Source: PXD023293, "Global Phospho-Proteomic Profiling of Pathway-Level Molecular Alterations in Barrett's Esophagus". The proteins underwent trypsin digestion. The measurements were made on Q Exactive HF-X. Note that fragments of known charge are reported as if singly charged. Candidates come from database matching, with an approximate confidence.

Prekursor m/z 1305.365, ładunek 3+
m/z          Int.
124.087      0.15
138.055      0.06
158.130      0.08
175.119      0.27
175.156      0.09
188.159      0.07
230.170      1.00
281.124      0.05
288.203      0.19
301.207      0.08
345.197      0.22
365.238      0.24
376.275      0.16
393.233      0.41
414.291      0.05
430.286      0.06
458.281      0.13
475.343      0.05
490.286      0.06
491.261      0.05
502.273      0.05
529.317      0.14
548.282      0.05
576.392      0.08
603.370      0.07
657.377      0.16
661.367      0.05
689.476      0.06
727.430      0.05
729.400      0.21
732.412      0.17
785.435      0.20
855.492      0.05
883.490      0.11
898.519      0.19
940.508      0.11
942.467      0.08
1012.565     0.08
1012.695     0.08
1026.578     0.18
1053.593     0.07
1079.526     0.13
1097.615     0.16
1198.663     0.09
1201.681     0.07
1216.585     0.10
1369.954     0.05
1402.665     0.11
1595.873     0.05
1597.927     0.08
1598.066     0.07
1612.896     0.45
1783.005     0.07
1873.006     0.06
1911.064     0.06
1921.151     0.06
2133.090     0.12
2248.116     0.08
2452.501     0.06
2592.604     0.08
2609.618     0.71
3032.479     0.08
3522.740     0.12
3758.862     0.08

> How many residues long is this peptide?
32 residues in total.

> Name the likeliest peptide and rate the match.
(tmt)-DIAQQLQATC(cam)TSLGSSIQGLPTNVK(tmt)DQVQQAR - 99%

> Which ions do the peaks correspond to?
175.119 [y1]; 502.273 [y4]; 729.400 [y6]; 1201.681 [y8]; 1612.896 [y12]; 1783.005 [y14]; 1911.064 [y15]; 345.197 [b1]; 458.281 [b2]; 529.317 [b3]; 657.377 [b4]; 785.435 [b5]; 898.519 [b6]; 1026.578 [b7]; 1097.615 [b8]; 1198.663 [b9]; 1595.873 [y12-NH3]; 883.490 [y14-NH3^2]; 430.286 [a2]; 230.170 [whole tag]

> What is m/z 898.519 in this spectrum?
The signal at m/z 898.519 is annotated b6: the first 6 residues (DIAQQL), charge 1+.

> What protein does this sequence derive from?
Perilipin-3 (PLIN3, O60664), residues 332 to 363.

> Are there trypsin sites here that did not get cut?
1 missed: after K25.

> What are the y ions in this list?
y1, y4, y6, y8, y12, y14 and y15.